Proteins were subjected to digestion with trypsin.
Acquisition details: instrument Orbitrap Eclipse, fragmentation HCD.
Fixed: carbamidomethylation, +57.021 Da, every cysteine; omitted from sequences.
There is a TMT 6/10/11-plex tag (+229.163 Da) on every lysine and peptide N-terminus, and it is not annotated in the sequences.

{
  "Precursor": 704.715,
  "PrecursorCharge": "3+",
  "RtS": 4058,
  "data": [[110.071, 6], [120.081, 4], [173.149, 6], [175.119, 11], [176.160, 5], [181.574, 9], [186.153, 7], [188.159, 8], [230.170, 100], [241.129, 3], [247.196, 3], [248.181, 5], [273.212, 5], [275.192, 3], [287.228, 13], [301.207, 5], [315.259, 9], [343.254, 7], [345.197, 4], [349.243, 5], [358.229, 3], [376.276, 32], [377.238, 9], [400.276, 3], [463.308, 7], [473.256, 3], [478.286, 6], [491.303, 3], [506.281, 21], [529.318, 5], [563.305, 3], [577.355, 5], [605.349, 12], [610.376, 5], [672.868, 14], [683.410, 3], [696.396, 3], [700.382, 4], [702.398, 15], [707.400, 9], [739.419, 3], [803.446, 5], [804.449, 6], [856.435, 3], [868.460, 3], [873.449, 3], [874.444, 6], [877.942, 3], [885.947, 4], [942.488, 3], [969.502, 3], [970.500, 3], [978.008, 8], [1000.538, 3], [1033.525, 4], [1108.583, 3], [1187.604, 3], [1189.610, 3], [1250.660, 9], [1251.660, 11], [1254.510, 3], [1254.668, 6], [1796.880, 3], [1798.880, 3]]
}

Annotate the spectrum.
imm(F) at 120.081 | cleaved tag at 230.170 | a1 at 315.259 | b1 at 343.254 | y1 at 376.276 | b2 at 400.276 | y2 at 463.308 | b3 at 529.318 | y7++ at 563.305 | y3 at 610.376 | b5 at 700.382 | y4 at 739.419 | b7-H2O at 856.435 | y5 at 868.460 | b7 at 874.444 | b8-NH3 at 970.500 | y7-NH3 at 1108.583

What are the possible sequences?
LGEGNSSITREEFSK, 99%

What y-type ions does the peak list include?
y1, y2, y3, y4, y5 and y7.

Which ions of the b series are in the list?
b1, b2, b3, b5 and b7.

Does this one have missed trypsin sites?
The number of missed sites is 1: after R10.